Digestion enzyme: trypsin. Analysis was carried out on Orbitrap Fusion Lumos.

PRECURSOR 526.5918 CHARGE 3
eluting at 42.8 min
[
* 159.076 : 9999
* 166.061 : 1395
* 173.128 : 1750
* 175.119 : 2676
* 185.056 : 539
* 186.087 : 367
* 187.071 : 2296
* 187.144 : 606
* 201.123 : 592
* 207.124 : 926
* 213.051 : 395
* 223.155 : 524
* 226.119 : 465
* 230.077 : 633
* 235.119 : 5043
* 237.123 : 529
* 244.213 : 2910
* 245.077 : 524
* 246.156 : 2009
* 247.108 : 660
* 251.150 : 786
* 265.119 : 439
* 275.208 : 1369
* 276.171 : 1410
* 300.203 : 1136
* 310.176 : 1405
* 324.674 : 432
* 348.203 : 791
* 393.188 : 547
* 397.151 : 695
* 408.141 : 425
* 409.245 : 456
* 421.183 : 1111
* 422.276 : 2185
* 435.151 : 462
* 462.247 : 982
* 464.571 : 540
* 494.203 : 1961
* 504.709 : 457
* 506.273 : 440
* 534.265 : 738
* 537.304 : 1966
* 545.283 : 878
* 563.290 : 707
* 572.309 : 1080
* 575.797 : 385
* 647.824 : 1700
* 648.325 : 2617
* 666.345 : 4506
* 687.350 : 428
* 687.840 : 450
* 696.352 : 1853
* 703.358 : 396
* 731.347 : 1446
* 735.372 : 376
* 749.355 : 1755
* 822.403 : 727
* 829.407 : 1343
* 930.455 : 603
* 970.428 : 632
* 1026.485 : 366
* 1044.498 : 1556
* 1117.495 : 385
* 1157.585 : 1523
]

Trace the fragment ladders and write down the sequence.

Precursor neutral mass is 1576.754 Da (m/z 526.5918, charge state 3+).

y series, C-terminal end first, starting from the mass of water plus a proton (19.018):
y2 275.208: +256.190 = maybe K + K
y3 422.276: +147.068 = F
y4 537.304: +115.028 = D
y5 666.345: +129.041 = E
y6 829.407: +163.062 = Y
y7 930.455: +101.048 = T
y8 1044.498: +114.043 = N
y9 1157.585: +113.087 = L/I
Step from the final y ion to the whole peptide (MH+): 420.18 = unidentified residues

b ladder, read from the N-terminal end, beginning with a proton (1.007):
b 187.071: +186.064 = a gap, perhaps W, or A + D, or E + G
b 421.183: +234.112 = a gap, perhaps A + Y, or F + S, or H + P
b 534.265: +113.082 = L/I
b 749.355: +215.090 = a gap, perhaps N + T, or Q + S

Reading, N- to C-terminus: {186.064}{234.112}LNTYEDF{256.190} (unresolved stretches are given as masses). I and L are not distinguished.

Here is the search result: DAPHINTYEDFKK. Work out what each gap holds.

- DA: calculated 186.064, observed 186.064
- PH: calculated 234.112, observed 234.112
- KK: calculated 256.190, observed 256.190
Whole peptide: calculated 1576.752 Da, measured 1576.754.

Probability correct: 99%
Peak labels: 159.076 (a2), 235.119 (int. PH), 666.345 (y5), 648.325 (y10++ isotope), 187.071 (b2), 422.276 (y3), 537.304 (y4), 696.352 (y11++), 749.355 (b7), 647.824 (y10++), 1044.498 (y8), 1157.585 (y9), 731.347 (b7-H2O), 276.171 (int. FK), 275.208 (y2), 829.407 (y6), 421.183 (b4), 462.247 (int. PHIN), 207.124 (int. PH-CO), 348.203 (int. PHI), 251.150 (int. HI), 534.265 (b5), 563.290 (int. PHINT), 247.108 (int. TY-H2O), 930.455 (y7), 393.188 (a4), 464.571 (y11+++), 237.123 (int. TY-CO), 223.155 (int. HI-CO), 245.077 (int. ED), 687.840 (y11-NH3++), 506.273 (a5), 265.119 (int. TY), 324.674 (y5-H2O++), 687.350 (y11-H2O++), 408.141 (int. YED), 1026.485 (y8-H2O)